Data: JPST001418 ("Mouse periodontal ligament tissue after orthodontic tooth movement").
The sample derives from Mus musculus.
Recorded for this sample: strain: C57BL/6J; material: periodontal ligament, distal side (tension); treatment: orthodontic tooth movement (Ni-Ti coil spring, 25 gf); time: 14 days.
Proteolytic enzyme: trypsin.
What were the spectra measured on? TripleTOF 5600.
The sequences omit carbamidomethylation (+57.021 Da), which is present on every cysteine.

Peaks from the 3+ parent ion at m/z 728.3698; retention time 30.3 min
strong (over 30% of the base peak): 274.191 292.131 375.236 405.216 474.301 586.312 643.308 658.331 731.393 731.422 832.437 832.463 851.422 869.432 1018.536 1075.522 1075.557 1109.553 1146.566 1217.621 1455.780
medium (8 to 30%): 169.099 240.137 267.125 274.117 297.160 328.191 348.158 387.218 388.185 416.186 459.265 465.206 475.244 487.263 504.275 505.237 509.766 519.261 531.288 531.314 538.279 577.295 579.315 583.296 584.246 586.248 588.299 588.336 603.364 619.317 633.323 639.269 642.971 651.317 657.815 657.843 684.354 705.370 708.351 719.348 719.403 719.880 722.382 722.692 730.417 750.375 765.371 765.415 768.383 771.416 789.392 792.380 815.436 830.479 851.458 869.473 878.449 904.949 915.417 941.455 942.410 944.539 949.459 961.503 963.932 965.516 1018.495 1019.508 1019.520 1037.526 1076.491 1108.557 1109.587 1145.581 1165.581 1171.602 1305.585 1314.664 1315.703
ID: QYLVTYTPAAGGETQEVTVR
Confidence: 99%
PTMs: none
Formula: C96H151N25O33
Share of listed intensity explained: 45%
Backbone bonds with an ion: 15 of 19
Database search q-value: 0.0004
Observed mass: 2182.088 Da
Ion assignments:
- 274.117: b2-H2O
- 274.191: y2
- 292.131: b2
- 375.236: y3
- 388.185: b3-NH3
- 405.216: b3
- 474.301: y4
- 487.263: b4-NH3
- 504.275: b4
- 509.766: y9 2+
- 538.279: y10 2+
- 586.312: y5-NH3
- 588.299: b5-NH3
- 657.843: y13 2+
- 708.351: y14 2+
- 722.692: prec-NH3 3+
- 731.393: y6
- 750.375: b6-H2O
- 768.383: b6
- 815.436: y7-NH3
- 832.463: y7
- 851.422: b7-H2O
- 869.432: b7
- 949.459: b8-NH3
- 961.503: y8
- 1018.536: y9
- 1019.508: y19-NH3 2+
- 1019.520: b9-H2O
- 1037.526: b9
- 1075.522: y10
- 1108.557: b10
- 1146.566: y11
- 1165.581: b11
- 1217.621: y12
- 1314.664: y13